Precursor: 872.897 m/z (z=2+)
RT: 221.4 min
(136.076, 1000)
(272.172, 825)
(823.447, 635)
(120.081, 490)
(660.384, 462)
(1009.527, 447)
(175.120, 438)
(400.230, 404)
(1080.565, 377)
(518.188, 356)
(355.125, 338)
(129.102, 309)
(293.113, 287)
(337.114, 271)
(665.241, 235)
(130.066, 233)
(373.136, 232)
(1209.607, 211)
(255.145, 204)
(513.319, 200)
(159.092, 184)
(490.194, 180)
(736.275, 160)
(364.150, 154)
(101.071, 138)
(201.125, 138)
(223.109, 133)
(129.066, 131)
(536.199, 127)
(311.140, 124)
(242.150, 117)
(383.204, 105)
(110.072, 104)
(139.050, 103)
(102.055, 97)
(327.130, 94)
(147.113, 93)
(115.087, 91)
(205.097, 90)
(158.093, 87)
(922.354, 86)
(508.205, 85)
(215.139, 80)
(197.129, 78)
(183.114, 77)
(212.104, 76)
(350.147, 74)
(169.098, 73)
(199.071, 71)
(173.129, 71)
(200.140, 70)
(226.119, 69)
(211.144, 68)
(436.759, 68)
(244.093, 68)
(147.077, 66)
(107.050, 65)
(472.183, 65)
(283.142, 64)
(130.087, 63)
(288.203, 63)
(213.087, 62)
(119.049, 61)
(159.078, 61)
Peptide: (pyro)-QSSSYEAWYFLQPR [probable, 90%]
PTMs: cyclisation to pyroglutamate on the N-terminus
Theoretical neutral mass: 1743.7893 Da
Backbone bonds with an ion: 11 of 13
Species: Homo sapiens
Observed mass: 1743.779 Da
Fragment ions: imm. Q at 101.07 | imm. E at 102.06 | imm. F at 120.08 | imm. Y at 136.08 | y1-NH3 at 158.09 | imm. W at 159.09 | y1 at 175.12 | b2 at 199.07 | int QP at 226.12 | int LQ at 242.15 | y2-NH3 at 255.15 | y2 at 272.17 | int YF-CO at 283.14 | int YE at 293.11 | int YF at 311.14 | int WY at 350.15 | b4-H2O at 355.13 | int YEA at 364.15 | b4 at 373.14 | y3-NH3 at 383.20 | y3 at 400.23 | a5 at 508.21 | y4 at 513.32 | b5-H2O at 518.19 | b5 at 536.20 | y5 at 660.38 | b6 at 665.24 | b7 at 736.28 | y6 at 823.45 | b8 at 922.35 | y7 at 1009.53 | y8 at 1080.57 | y9 at 1209.61

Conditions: The sample is from Homo sapiens. The sample: material: peripheral blood mononuclear cells; treatment: inflammatory stimulation; extract: nuclear proteins; method: Q Exactive LC-MS/MS. The proteins underwent trypsin digestion. Precursor fragmentation: HCD.